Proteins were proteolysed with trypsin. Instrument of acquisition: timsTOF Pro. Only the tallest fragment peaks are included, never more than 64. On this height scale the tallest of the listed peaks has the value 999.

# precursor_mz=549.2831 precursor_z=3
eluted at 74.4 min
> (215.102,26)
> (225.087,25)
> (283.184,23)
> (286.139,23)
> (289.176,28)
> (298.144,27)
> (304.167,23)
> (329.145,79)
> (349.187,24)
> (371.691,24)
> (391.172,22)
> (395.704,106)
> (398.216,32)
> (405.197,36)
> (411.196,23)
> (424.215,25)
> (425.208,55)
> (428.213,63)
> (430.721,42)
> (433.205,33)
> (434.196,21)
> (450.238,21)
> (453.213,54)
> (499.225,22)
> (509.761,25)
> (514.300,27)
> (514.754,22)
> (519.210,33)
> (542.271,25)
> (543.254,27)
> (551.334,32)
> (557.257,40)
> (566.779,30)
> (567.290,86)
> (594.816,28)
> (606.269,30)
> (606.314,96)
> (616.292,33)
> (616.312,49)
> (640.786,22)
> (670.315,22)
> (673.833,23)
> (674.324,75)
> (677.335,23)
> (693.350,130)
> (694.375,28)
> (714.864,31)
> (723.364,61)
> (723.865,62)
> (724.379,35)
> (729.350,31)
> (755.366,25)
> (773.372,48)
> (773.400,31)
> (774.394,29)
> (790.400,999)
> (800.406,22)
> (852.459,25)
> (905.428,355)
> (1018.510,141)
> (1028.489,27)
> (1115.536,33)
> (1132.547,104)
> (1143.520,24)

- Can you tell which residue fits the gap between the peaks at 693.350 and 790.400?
  The gap amounts to 97.050; the matching residue is proline (P) at residue mass 97.053.

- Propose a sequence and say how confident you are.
  TVVDVNLDPSHFFR
Conf.: firm

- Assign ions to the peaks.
  606.31 y4, 693.35 y5, 790.40 y6, 395.70 y6(2+), 905.43 y7, 453.21 y7(2+), 1018.51 y8, 509.76 y8(2+), 1132.55 y9, 566.78 y9(2+), 616.31 y10(2+), 673.83 y11(2+), 723.36 y12(2+), 773.37 y6-NH3, 1115.54 y9-NH3, 724.38 b7-NH3, 215.10 int. VD, 329.15 int. DVN, 428.21 int. VDVN, 616.29 int. PSHFF, 723.87 y12(2+) M+1

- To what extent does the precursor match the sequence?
  From the calculated m/z, 549.2826, an error of +0.9 ppm follows.

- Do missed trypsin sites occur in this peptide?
  Missed sites: 0.

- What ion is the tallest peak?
  m/z 790.400 represents y6, namely the last 6 residues (PSHFFR), charge 1+.

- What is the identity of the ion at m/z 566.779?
  m/z 566.779 is labelled y9(2+), which refers to the last 9 residues (NLDPSHFFR), charge 2+.